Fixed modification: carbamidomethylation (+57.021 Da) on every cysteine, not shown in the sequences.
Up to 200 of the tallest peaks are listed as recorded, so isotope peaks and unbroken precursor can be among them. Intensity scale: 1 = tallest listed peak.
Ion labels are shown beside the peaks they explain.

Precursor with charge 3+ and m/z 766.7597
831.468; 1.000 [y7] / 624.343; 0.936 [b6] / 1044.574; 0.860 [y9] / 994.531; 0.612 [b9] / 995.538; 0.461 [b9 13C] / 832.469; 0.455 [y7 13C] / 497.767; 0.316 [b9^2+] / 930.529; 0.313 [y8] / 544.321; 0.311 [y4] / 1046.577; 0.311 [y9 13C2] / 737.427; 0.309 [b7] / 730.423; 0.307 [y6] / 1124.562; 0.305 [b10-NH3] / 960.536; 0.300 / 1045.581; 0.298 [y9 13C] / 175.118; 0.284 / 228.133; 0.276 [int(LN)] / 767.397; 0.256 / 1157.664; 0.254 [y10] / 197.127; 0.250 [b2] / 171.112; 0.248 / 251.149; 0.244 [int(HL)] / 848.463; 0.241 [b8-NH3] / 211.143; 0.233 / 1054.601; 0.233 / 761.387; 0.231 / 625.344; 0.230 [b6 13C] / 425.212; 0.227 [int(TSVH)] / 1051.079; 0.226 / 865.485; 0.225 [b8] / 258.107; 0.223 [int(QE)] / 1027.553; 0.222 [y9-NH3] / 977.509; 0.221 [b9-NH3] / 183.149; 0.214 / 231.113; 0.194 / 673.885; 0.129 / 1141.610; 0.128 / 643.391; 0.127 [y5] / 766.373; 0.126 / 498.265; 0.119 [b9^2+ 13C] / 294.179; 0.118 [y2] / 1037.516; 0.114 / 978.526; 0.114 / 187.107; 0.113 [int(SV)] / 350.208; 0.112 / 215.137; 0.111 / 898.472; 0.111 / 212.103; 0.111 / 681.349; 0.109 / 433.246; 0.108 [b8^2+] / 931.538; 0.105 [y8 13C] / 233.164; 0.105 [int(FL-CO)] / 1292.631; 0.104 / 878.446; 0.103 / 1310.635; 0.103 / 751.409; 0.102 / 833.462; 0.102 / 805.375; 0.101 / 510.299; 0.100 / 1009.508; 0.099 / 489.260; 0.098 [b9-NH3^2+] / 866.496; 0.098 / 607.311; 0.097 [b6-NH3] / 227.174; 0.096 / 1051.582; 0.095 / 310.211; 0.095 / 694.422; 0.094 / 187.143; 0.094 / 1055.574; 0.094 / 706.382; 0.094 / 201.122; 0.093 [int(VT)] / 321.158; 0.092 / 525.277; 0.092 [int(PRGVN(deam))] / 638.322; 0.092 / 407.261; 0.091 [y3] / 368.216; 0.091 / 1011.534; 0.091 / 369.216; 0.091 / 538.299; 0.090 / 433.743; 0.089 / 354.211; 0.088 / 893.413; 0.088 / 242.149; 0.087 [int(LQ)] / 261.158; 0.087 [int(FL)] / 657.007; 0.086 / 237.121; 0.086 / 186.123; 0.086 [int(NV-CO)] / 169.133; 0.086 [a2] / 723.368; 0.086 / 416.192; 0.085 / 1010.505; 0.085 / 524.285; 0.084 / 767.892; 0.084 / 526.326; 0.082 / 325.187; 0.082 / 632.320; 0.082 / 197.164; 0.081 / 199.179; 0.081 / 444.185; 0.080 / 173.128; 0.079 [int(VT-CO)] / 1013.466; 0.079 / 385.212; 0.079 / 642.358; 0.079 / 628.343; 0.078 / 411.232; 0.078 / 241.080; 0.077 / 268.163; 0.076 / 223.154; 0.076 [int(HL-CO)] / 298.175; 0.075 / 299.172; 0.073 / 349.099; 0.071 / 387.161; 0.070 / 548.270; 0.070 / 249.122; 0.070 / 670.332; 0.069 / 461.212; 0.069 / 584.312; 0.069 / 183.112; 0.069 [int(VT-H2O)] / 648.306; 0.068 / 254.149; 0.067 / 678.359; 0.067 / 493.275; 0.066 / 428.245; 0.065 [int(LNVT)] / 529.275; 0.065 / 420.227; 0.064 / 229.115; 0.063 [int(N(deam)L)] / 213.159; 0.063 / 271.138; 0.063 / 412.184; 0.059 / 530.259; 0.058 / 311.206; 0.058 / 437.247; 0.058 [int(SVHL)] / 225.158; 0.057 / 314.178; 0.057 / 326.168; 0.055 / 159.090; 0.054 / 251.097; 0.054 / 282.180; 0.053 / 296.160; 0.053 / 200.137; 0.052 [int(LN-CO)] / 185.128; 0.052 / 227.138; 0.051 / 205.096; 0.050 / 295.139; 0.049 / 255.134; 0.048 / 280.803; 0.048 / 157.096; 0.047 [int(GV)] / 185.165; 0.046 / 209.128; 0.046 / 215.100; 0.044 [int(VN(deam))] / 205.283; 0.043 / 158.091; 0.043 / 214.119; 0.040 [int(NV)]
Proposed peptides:
* VPRGVN(deam)LQEFLNVTSVHLFK, 99%
Modified residues: deamidation on N6 | Mass error: +1.8 ppm | Explained intensity: 54% | Bonds covered: 14 of 19 | Observed mass: 2297.257 Da

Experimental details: This one is from Homo sapiens. The sample: material: monocyte culture supernatant (secretome); method: SDS-PAGE in-gel digest, nanoLC-MS/MS Q Exactive HCD, label-free. How were the ions fragmented? By HCD.